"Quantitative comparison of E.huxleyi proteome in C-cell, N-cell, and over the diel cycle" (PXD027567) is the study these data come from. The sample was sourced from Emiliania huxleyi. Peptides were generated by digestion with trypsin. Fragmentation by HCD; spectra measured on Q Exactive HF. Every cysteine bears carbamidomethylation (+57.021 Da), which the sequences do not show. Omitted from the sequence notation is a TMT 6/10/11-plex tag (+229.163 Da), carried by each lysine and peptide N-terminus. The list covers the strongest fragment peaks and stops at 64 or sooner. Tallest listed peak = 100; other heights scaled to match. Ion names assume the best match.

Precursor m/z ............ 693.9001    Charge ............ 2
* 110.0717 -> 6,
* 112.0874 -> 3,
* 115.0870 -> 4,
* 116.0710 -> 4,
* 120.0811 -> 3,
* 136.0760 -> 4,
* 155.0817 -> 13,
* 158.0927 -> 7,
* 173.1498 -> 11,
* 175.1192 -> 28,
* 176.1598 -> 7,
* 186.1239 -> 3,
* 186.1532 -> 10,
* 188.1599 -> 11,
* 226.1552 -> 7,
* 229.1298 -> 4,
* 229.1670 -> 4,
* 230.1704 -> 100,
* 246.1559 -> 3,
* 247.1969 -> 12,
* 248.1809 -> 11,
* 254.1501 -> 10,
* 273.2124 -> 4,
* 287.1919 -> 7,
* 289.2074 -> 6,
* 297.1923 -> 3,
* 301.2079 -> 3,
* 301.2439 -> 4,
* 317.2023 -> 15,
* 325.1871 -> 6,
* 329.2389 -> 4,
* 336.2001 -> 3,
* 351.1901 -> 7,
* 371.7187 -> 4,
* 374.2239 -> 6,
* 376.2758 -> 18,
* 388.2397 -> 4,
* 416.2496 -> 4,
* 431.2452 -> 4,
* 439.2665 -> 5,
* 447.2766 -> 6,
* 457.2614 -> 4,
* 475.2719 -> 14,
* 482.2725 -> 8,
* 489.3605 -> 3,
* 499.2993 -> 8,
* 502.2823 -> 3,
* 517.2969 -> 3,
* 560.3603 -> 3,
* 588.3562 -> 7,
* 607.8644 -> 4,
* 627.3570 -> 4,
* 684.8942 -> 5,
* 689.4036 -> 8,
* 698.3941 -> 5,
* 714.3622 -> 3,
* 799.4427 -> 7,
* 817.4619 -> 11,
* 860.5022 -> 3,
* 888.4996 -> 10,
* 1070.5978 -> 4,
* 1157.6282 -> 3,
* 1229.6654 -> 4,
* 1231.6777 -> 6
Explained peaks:
y1+: 175.1192
y2+: 246.1559
y5+: 499.2993
y7+: 627.3570
y8+: 698.3941
y9+: 799.4427
y12+: 1070.5978
b1+: 317.2023
b2+: 374.2239
b3+: 475.2719
b4+: 588.3562
b5+: 689.4036
b7+: 817.4619
b8+: 888.4996
y1-NH3+: 158.0927
y2-NH3+: 229.1298
y5-NH3+: 482.2725
b3-H2O+: 457.2614
a1+: 289.2074
a3+: 447.2766
a4+: 560.3603
a8+: 860.5022
precursor-H2O++: 684.8942
int. PGV: 254.1501
int. APGV: 325.1871
imm. R-NH3: 112.0874
cleaved tag: 230.1704
Call: SGTITAGAPGVAR
Conf.: 99%
Alternatives: none
Modifications: only the fixed ones; Molecular formula: C56[13C]4H104N17[15N]O19; Calculated monoisotopic mass: 1385.7830 Da; Error: +1.9 ppm; Measured neutral mass: 1385.786 Da; Order not fixed by the main ion series: P9-V11